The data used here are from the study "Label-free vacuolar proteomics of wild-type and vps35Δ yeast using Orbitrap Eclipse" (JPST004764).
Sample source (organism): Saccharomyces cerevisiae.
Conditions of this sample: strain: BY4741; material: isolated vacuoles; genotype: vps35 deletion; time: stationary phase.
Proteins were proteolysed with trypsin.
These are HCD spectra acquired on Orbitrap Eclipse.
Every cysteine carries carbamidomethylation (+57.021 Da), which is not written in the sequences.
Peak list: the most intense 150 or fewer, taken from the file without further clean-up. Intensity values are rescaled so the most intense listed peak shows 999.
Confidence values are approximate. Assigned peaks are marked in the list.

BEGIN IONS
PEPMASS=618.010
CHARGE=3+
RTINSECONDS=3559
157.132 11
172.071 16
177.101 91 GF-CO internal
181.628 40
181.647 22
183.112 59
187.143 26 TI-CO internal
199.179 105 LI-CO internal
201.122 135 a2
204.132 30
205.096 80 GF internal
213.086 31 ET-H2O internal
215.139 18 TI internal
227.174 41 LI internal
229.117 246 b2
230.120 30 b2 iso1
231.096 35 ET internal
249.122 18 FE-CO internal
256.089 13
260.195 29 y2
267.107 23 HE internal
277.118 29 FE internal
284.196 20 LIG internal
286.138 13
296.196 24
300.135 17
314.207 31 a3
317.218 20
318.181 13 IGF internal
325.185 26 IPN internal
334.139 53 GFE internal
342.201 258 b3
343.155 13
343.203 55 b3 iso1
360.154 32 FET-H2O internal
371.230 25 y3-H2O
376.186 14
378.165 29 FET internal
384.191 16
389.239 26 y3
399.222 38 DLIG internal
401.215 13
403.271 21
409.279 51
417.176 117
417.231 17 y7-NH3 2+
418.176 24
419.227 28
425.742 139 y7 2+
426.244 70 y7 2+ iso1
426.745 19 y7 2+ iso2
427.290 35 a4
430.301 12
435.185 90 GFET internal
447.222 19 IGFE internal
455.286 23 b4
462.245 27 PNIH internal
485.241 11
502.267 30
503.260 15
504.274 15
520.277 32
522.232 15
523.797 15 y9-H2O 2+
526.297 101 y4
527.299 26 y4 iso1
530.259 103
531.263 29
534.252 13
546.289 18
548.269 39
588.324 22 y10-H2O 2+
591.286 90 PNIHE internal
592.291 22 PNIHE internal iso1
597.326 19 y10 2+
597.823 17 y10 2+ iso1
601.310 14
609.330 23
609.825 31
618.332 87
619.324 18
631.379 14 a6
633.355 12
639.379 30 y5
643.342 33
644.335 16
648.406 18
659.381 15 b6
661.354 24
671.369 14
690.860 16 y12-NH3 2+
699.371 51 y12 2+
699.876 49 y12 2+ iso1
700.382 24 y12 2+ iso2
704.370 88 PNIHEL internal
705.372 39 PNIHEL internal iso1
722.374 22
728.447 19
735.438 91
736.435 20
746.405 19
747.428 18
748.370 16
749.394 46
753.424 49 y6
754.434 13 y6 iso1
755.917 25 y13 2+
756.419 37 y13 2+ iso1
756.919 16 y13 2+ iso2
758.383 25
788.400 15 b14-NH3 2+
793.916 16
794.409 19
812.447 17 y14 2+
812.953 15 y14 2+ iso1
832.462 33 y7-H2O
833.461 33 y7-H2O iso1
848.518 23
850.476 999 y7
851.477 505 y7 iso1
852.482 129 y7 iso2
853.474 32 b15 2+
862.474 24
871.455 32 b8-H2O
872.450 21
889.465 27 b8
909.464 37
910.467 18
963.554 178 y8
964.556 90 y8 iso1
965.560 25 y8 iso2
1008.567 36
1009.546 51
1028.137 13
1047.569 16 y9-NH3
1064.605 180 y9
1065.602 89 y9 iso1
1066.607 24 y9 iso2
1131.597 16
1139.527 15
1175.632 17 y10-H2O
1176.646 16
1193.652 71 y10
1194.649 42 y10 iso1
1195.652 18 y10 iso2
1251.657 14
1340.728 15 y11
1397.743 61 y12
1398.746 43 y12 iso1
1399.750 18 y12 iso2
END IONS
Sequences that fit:
1. LDLIGFETIPNIHELK	99%
Molecular formula: C86H138N20O25; Calculated monoisotopic mass: 1851.0142 Da; Intensity explained: 76%; Protein match: Homocysteine S-methyltransferase 2 (SAM4, Q08985); Residues: 167-182; Taxon: Saccharomyces cerevisiae